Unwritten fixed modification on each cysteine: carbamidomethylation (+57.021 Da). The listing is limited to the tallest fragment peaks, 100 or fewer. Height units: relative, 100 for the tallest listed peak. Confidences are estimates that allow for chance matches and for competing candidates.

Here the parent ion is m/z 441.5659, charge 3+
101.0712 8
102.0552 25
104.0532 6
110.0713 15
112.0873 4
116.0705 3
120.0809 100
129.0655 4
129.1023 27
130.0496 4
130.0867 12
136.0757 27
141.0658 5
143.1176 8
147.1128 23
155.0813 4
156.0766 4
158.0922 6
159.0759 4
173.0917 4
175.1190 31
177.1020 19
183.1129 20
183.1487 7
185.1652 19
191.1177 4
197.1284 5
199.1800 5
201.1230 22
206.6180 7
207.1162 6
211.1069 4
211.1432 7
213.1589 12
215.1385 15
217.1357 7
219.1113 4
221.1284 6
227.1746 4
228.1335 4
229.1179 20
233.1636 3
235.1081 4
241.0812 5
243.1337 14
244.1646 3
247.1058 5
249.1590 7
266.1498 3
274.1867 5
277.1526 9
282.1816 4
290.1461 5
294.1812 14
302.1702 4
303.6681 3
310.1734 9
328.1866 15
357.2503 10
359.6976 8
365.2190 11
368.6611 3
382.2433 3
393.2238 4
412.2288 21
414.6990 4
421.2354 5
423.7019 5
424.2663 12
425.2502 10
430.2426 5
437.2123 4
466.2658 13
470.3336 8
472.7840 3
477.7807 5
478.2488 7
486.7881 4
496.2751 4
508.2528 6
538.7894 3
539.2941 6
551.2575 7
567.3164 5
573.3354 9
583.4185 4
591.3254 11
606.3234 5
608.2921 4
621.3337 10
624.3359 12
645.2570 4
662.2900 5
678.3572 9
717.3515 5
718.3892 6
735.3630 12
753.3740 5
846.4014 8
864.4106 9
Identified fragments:
147.11,y1+
294.18,y2+
365.22,y3+
183.11,y3++
466.27,y4+
567.32,y5+
624.34,y6+
753.37,y7+
229.12,b2+
328.19,b3+
129.10,y1-H2O+
130.09,y1-NH3+
277.15,y2-NH3+
606.32,y6-H2O+
303.67,y6-H2O++
735.36,y7-H2O+
864.41,y8-H2O+
538.79,y10-H2O++
211.11,b2-H2O+
310.17,b3-H2O+
102.06,a1+
201.12,a2+
120.08,immonium F
Suggested sequence: EVVLEEGTTAFK (99%)
Modifications: none | Theoretical neutral mass: 1321.6765 Da | Precursor error: -0.5 ppm | Bonds covered: 9 of 11 | Order not shown by the fragments: E1-V2, L4-E5

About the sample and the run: The sample analysed here came from Mus musculus. The sample: genotype: wild type; material: lung; extract: integral membrane fraction (carbonate-extracted); time: adult. Digested with trypsin.